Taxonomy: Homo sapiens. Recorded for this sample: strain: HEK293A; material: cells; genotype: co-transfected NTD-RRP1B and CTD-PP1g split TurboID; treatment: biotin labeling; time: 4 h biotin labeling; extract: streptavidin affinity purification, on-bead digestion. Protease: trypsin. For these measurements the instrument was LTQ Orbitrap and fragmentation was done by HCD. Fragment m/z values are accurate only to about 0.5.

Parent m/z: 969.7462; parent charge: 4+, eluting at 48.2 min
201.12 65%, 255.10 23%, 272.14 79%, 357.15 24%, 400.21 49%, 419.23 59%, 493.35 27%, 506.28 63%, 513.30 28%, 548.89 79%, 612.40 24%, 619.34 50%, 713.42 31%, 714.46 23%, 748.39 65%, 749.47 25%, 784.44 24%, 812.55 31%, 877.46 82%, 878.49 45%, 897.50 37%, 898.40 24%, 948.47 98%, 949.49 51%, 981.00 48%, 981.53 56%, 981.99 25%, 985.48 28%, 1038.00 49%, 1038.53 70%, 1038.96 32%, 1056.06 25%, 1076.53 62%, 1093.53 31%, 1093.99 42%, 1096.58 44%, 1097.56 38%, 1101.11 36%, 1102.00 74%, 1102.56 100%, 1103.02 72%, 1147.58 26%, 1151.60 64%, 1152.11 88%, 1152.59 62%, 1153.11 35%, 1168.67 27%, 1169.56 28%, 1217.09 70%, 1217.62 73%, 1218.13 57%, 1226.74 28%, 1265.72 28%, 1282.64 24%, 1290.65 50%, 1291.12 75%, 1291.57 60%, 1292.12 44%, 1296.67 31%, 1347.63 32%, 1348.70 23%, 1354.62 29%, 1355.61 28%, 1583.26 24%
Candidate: VTPSSKIVGDLAQFMVQNGLSRAEAEAQAEELSFPR - 0.99
Chemical formula: C168H271N47O56S
Precursor error: +0.9 ppm
Cleavages seen: 20 of 35
Organism: Homo sapiens
Peak identities:
201.12 65% <b2>, 255.10 23% <y2-NH3>, 272.14 79% <y2>, 357.15 24% <b7++ or a4>, 400.21 49% <unknown>, 419.23 59% <y3>, 493.35 27% <unknown>, 506.28 63% <y4>, 513.30 28% <unknown>, 548.89 79% <unknown>, 612.40 24% <unknown>, 619.34 50% <y5>, 713.42 31% <b7>, 714.46 23% <unknown>, 748.39 65% <y6>, 749.47 25% <y6 M+1>, 784.44 24% <a8>, 812.55 31% <b8>, 877.46 82% <y7>, 878.49 45% <y7 M+1>, 897.50 37% <unknown>, 898.40 24% <unknown>, 948.47 98% <y8>, 949.49 51% <y8 M+1>, 981.00 48% <y18++>, 981.53 56% <unknown>, 981.99 25% <unknown>, 985.48 28% <unknown>, 1038.00 49% <y19++>, 1038.53 70% <unknown>, 1038.96 32% <unknown>, 1056.06 25% <unknown>, 1076.53 62% <y9>, 1093.53 31% <unknown>, 1093.99 42% <unknown>, 1096.58 44% <unknown>, 1097.56 38% <unknown>, 1101.11 36% <unknown>, 1102.00 74% <y20++>, 1102.56 100% <unknown>, 1103.02 72% <unknown>, 1147.58 26% <y10>, 1151.60 64% <y21++>, 1152.11 88% <unknown>, 1152.59 62% <unknown>, 1153.11 35% <unknown>, 1168.67 27% <b12>, 1169.56 28% <unknown>, 1217.09 70% <y22++>, 1217.62 73% <unknown>, 1218.13 57% <unknown>, 1226.74 28% <unknown>, 1265.72 28% <unknown>, 1282.64 24% <unknown>, 1290.65 50% <unknown>, 1291.12 75% <y23++>, 1291.57 60% <unknown>, 1292.12 44% <unknown>, 1296.67 31% <b13>, 1347.63 32% <y12>, 1348.70 23% <y12 M+1>, 1354.62 29% <y24++>, 1355.61 28% <unknown>, 1583.26 24% <unknown>